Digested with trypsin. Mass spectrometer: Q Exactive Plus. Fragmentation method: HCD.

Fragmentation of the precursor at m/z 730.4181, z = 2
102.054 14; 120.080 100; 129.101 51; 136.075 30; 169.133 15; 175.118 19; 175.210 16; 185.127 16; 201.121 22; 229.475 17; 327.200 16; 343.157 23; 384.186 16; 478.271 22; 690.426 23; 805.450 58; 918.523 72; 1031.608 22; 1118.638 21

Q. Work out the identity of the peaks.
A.
175.12: y1
478.27: y4
690.43: y6
805.45: y7
918.52: y8
1031.61: y9
1118.64: y10
201.12: internal SL
120.08: immonium F

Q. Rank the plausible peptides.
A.
1. LGGNSLLDLVVFGR - confident, 99%

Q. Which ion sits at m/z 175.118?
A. The ion at m/z 175.118 is y1, corresponding to the last residue (R), charge 1+.

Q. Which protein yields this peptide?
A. Succinate dehydrogenase flavoprotein subunit (VC_2089, Q9KQB1), residues 400 to 413.

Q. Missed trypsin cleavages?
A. No site was missed.

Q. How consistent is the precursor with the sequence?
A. Computed m/z 730.4170, giving +1.5 ppm error.